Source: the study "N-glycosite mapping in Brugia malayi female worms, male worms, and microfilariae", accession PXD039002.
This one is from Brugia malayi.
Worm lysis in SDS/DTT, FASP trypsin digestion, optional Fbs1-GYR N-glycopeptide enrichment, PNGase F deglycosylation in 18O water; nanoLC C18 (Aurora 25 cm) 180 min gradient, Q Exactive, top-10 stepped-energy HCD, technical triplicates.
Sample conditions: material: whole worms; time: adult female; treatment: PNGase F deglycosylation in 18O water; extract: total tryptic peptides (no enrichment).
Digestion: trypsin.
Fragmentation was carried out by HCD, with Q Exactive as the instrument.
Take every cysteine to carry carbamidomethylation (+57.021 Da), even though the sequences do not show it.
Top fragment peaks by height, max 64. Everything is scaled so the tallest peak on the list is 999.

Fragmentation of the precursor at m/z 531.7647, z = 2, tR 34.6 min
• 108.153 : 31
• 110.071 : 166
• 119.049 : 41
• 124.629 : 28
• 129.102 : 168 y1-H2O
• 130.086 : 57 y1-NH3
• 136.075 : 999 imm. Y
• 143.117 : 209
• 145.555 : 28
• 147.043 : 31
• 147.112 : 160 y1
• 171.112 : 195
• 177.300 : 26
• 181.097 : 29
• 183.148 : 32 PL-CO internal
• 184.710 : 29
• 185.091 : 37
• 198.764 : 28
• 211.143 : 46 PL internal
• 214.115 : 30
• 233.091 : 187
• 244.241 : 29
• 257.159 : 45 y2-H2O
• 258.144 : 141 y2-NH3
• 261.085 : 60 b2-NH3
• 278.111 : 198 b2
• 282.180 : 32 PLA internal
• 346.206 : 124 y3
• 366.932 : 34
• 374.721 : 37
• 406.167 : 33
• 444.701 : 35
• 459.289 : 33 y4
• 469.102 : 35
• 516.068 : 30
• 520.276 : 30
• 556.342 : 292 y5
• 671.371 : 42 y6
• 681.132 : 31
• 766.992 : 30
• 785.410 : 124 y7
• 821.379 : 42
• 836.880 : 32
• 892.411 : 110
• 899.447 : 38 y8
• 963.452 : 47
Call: YNNDPLAQK, probability 99%
PTMs: none; Molecular formula: C46H71N13O16; Calculated mass: 1061.5142 Da; Backbone bonds with an ion: 7 of 8; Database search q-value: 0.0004; Source protein: Transmembrane 9 superfamily member (Bma-tag-123, A0A0K0J988); Protein positions: 113-121; Taxon: Brugia malayi; Neutral mass: 1061.515 Da; Residues whose order the peaks leave open: A7-Q8